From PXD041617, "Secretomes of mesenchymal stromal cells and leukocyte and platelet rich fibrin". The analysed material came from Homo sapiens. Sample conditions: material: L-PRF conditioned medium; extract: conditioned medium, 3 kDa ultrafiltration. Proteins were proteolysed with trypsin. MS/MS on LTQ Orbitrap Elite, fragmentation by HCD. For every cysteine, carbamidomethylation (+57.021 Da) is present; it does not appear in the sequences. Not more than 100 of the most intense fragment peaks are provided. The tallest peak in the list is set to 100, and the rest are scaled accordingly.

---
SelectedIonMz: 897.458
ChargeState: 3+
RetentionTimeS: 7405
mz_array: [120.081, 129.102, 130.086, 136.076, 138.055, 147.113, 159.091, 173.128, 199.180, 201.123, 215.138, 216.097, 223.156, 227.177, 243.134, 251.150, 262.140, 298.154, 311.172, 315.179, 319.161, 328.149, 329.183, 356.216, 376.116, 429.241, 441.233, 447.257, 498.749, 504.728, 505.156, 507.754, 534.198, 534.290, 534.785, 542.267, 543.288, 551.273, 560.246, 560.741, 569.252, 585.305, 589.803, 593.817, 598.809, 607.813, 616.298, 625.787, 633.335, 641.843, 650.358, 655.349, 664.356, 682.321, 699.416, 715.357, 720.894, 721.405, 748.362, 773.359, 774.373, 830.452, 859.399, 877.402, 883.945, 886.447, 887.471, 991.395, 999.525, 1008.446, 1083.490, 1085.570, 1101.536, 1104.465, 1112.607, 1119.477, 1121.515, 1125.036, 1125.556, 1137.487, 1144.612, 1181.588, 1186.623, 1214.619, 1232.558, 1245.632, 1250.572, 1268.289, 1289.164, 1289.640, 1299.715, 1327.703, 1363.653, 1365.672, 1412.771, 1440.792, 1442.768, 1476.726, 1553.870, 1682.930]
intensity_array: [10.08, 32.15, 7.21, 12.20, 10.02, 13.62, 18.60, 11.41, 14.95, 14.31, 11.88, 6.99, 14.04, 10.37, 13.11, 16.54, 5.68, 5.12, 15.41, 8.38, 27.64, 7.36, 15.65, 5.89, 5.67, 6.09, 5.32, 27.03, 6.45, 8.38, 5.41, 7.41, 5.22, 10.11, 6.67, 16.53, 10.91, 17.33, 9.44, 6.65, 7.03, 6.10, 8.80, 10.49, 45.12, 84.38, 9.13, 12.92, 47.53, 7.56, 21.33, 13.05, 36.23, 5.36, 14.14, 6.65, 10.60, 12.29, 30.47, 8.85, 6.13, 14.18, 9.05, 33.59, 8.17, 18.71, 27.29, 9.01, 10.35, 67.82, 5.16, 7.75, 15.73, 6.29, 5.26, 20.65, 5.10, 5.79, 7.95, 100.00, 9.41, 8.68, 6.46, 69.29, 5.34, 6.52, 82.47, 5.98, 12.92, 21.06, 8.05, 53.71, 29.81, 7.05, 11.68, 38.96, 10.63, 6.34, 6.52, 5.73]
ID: ISQLTRMGPTELLIEMEDWKGDK [0.99]
Modified residues: none | Molecular formula: C117H192N30O38S2 | Explained intensity: 76% | Bonds covered: 19 of 22 | Organism: Homo sapiens | Neutral mass: 2689.352 Da | Order taken from the database: I1-S2, T5-R6, P9-T10
Assigned peaks: y9 (1137.487); b11++ (607.813); y10 (1250.572); b11 (1214.619); y8 (1008.446); b12 (1327.703); y5 (633.335); b11-H2O++ (598.809); b13 (1440.792); b12++ (664.356); y7 (877.402); y1-H2O (129.102); y6 (748.362); y11 (1363.653); y3 (319.161); b8 (887.471); y4 (447.257); y9-H2O (1119.477); immonium W (159.091); b3 (329.183); b3-H2O (311.172); int LL-CO (199.180); b2 (201.123); b7 (830.452); b6 (699.416); y1 (147.113); int EL (243.134); b12-H2O++ (655.349); y10++ (625.787); int LT (215.138); a2 (173.128); b10++ (543.288); b13++ (720.894); int LL (227.177); b10-H2O++ (534.290); y9-H2O++ (560.246); y7-H2O (859.399); y20++ (1181.588); int WK (315.179); y8++ (504.728); a12 (1299.715); b10 (1085.570); int PTE (328.149); y1-NH3 (130.086); y9++ (569.252); int SQ (216.097); b10-NH3++ (534.785); y9-NH3++ (560.741); y21++ (1245.632); b14 (1553.870); a11 (1186.623); y12 (1476.726); y4-H2O (429.241); int ELL (356.216); y19++ (1125.036); b15 (1682.930); y2 (262.140); int MED (376.116); int EMED (505.156); y11++ (682.321); y10-H2O (1232.558); int PTEL (441.233)